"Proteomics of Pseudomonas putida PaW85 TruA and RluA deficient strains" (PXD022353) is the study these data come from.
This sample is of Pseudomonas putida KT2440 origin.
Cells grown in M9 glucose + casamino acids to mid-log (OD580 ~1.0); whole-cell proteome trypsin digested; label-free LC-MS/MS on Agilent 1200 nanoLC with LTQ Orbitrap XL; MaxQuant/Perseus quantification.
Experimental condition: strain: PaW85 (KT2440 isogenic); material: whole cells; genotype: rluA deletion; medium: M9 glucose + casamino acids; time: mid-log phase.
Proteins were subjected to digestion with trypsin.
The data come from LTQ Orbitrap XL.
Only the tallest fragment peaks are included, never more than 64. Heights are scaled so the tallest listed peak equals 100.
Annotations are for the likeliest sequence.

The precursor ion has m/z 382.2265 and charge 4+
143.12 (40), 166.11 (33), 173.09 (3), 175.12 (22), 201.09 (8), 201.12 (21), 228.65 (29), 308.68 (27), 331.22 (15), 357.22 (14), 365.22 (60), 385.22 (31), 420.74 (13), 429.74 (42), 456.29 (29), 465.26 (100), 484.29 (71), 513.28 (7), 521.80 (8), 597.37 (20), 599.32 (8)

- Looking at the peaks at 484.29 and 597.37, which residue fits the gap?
  Subtraction gives 113.08, which matches the residue mass of leucine or isoleucine (L/I) (113.08).

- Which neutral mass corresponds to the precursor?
  The neutral mass is 1524.877 Da, from (m/z − 1.00728) × 4.

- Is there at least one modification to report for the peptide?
  No modification to report.

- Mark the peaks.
  175.12 is y1 +R, 331.22 is y2 +R, 166.11 is y2++, 308.68 is y5++ +GLD, 365.22 is y6++ +L, 429.74 is y7++ +E, 465.26 is y8++ +A, 521.80 is y9++ +L, 385.22 is b3 +VRE, 484.29 is b4 +V, 597.37 is b5 +L, 599.32 is y5-NH3, 420.74 is y7-H2O++, 357.22 is a3, 456.29 is a4, 173.09 is int AE-CO, 201.09 is int AE

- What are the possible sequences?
  VREVLAELGLDRR
ID confidence: 0.99